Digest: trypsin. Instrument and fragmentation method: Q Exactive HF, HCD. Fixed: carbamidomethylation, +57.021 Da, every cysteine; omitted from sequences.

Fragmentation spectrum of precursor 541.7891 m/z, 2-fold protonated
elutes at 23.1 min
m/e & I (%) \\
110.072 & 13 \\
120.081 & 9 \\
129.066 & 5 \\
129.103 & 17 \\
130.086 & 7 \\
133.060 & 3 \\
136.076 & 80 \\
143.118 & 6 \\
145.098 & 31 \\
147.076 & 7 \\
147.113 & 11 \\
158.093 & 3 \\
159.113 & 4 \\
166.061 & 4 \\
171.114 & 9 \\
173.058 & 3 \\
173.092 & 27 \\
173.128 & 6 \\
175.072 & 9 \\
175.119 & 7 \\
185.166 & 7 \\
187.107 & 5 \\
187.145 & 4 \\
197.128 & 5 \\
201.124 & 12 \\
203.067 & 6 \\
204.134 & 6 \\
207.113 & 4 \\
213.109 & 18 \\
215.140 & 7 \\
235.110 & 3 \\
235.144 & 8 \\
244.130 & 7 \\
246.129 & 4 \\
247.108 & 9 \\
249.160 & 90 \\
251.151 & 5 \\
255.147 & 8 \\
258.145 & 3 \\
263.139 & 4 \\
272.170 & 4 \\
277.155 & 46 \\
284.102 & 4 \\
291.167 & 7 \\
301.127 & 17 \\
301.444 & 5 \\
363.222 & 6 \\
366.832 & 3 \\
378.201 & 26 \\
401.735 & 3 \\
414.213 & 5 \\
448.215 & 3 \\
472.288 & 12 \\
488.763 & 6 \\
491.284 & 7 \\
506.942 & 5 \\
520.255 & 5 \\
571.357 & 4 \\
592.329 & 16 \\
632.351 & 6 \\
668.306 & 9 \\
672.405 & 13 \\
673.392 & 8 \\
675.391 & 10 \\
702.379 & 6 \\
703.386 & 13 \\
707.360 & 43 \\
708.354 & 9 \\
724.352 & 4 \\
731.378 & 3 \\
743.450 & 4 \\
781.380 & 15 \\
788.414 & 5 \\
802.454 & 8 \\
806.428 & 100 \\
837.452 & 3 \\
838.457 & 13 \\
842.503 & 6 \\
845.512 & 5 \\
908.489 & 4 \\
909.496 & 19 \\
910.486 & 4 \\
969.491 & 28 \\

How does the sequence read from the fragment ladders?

Precursor m/z 541.7891, charge 2+, neutral mass 1081.564 Da.

y ions: C-terminus first, starting mass water plus a proton (19.018):
y1 147.113: +128.095 = K
y2 204.134: +57.021 = G
y3 291.167: +87.033 = S
y4 378.201: +87.034 = S
y5 491.284: +113.083 = L/I
y6 592.329: +101.045 = T
y7 707.360: +115.031 = D
y8 806.428: +99.068 = V
y9 969.491: +163.063 = Y
Remaining mass between the last y ion and MH+: 113.08 = L/I

The peptide IYVDTISSGK is the match, with a theoretical mass of 1081.566 Da. Caveat: nothing in these steps tells L from I.

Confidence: firm
Explained peaks:
  147.113 y1
  204.134 y2
  291.167 y3
  378.201 y4
  491.284 y5
  592.329 y6
  707.360 y7
  806.428 y8
  969.491 y9
  277.155 b2
  129.103 y1-H2O
  130.086 y1-NH3
  187.107 y2-NH3
  788.414 y8-H2O
  249.160 a2
  147.076 internal SS-CO
  173.128 internal IS-CO
  175.072 internal SS
  187.145 internal TI-CO
  197.128 internal TI-H2O
  201.124 internal IS
  215.140 internal TI
  235.144 internal YV-CO
  263.139 internal YV
  136.076 immonium Y